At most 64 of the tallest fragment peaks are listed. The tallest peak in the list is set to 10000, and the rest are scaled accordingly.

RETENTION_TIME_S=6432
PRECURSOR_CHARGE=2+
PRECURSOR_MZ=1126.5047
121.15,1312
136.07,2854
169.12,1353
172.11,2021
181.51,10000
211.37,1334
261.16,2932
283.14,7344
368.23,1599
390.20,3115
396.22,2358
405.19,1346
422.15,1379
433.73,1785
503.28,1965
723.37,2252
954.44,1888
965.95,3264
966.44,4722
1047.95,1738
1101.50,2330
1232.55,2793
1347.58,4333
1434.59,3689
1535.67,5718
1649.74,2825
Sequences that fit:
  SAYPGQITSN[Deamidated]MFC[Carbamidomethyl]AGYLEGGK, 0.99
PTMs: deamidation on N10 and carbamidomethylation on C13 | Elemental formula: C98H146N24O33S2 | Monoisotopic mass: 2250.9926 Da | Precursor error: +1.0 ppm | Intensity explained: 66% | Backbone bonds with an ion: 11 of 20 | Source protein: Serine protease 1 (PRSS1, P00760) | Protein positions: 173-193 | Neutral mass: 2250.995 Da | Order not fixed by the main ion series: S1-Y3, P4-I7, C13-A14, G15-Y16, G19-K21
Assignments: 261.16 is y3; 390.20 is y4; 503.28 is y5; 723.37 is y7; 954.44 is y9; 1101.50 is y10; 1232.55 is y11; 1347.58 is y12; 1434.59 is y13; 1535.67 is y14; 965.95 is y18^2; 283.14 is internal PGQ; 396.22 is internal PGQI; 136.07 is imm Y; 966.44 is y18^2 iso1

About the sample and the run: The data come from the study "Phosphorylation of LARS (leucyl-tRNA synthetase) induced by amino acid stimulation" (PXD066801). The sample was prepared from Homo sapiens. Peptides were generated by digestion with trypsin. Instrument for these spectra: Orbitrap Eclipse.